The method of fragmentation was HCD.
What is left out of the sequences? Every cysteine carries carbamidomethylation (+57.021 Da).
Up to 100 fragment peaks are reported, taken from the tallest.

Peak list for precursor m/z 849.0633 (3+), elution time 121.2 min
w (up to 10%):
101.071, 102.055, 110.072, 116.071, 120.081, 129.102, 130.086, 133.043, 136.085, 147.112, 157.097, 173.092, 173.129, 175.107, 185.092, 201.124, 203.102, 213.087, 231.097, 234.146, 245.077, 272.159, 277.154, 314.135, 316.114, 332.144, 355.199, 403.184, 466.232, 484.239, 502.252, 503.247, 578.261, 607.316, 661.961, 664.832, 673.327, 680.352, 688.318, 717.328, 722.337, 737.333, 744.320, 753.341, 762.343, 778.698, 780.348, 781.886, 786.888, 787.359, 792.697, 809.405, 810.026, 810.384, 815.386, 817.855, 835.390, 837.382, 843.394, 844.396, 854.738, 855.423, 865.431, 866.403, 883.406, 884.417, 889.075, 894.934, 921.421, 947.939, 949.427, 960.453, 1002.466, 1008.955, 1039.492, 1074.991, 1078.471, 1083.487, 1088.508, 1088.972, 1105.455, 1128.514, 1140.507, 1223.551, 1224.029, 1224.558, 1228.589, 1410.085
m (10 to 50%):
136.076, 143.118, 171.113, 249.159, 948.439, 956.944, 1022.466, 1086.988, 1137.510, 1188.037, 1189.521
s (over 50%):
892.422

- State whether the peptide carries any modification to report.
  None to report.

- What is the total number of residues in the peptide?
  Number of residues: 22.

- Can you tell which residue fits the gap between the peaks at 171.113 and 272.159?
  Gap: 101.046 | Match: threonine (T) | Residue mass: 101.048

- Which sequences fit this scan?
  #1 VATTEMEPGWDDLVRERNESNP - 0.98

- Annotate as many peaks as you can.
  - E immonium, 102.055
- y1+, 116.071
- a2+, 143.118
- b2+, 171.113
- int AT, 173.092
- int TT-CO, 175.107
- int TT-H2O, 185.092
- int TT, 203.102
- y2-NH3+, 213.087
- int TE, 231.097
- b3+, 272.159
- int TTE-H2O, 314.135
- int TTE, 332.144
- b4-H2O+, 355.199
- int ATTE, 403.184
- b5-H2O+, 484.239
- b5+, 502.252
- y10++, 607.316
- y11++, 664.832
- b7-H2O+, 744.320
- b7+, 762.343
- y13++, 815.386
- y14-NH3++, 835.390
- prec-NH3+++, 843.394
- y15++, 892.422
- y16-H2O++, 947.939
- y16-NH3++, 948.439
- y16++, 956.944
- y17++, 1022.466
- y18-NH3++, 1078.471
- y18++, 1086.988
- y19-H2O++, 1128.514
- y19++, 1137.510
- y20++, 1188.037
- y21++, 1223.551